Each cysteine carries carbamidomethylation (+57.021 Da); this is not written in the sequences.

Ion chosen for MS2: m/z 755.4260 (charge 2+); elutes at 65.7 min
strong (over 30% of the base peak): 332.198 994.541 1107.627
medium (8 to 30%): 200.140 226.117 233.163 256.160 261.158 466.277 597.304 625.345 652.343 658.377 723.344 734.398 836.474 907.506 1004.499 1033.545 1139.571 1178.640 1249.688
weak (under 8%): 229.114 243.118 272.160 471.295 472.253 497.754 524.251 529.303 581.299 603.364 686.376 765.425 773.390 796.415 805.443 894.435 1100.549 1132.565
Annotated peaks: 466.28 = y3 | 581.30 = y4 | 652.34 = y5 | 765.43 = y6 | 836.47 = y7 | 907.51 = y8 | 994.54 = y9 | 1107.63 = y10 | 1178.64 = y11 | 1249.69 = y12 | 625.35 = y12++ | 261.16 = b2 | 332.20 = b3 | 233.16 = a2 | 272.16 = int ALS
Ranked matches:
  FLAALSAALADKYR, very high, 99%
Modifications: none | Molecular formula: C70H112N18O19 | Intensity explained: 62% | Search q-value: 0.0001 | Precursor neutral mass: 1508.837 Da | Residues whose order the peaks leave open: F1-L2, K12-R14

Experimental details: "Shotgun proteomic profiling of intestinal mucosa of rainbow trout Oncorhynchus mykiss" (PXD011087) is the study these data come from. Origin (species): Oncorhynchus mykiss. The sample: material: posterior intestinal mucosa; treatment: mock exposure (sterile tryptic soya broth); time: 3 days post exposure; extract: FASP tryptic digest. For digestion, trypsin was used. Source instrument: TripleTOF 5600.